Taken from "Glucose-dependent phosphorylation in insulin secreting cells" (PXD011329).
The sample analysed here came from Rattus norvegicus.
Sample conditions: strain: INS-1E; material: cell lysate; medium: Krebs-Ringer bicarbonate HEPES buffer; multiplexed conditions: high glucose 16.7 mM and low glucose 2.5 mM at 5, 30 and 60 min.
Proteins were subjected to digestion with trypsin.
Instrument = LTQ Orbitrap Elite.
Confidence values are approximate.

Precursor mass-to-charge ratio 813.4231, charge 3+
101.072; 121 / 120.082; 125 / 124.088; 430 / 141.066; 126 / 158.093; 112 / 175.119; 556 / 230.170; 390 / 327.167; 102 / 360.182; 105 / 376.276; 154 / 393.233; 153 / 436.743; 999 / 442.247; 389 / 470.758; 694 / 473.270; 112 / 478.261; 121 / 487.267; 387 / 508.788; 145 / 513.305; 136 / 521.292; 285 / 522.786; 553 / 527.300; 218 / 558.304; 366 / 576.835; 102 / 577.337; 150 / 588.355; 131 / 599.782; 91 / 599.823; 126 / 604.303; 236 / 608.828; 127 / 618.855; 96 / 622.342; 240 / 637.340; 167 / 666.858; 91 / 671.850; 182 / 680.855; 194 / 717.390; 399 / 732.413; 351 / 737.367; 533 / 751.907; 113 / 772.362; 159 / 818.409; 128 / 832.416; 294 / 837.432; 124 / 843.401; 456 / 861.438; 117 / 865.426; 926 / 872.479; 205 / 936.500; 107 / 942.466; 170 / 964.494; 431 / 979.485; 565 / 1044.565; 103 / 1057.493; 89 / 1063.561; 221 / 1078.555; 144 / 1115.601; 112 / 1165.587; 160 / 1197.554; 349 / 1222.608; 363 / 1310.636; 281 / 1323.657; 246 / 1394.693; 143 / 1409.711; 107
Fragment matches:
175.119,y1
604.303,y5
717.390,y6
832.416,y7
979.485,y8
1078.555,y9
1165.587,y10
1222.608,y11
1323.657,y12
1394.693,y13
872.479,b7
436.743,b7^2
487.267,b8^2
1044.565,b9
522.786,b9^2
1115.601,b10
558.304,b10^2
608.828,b11^2
637.340,b12^2
680.855,b13^2
861.438,b16^2
158.093,y1-17
478.261,b8-18^2
599.823,b11-18^2
671.850,b13-18^2
120.082,imm. F
230.170,intact tag
Plausible peptides: {"(tmt)-RGTGGVDTAATGSVFDISNLDR": "99%"}
Modified residues: a TMT 6/10/11-plex tag on the N-terminus
Chemical formula: C99[13C]4H169N30[15N]O37
Theoretical neutral mass: 2437.2400 Da
Precursor mass error: +3.1 ppm
Intensity explained: 47%
Cleavages seen: 12 of 21
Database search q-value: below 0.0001
From protein: Creatine kinase U-type, mitochondrial (Ckmt1, Q5BJT9)
Protein positions: 354-375
Precursor neutral mass: 2437.247 Da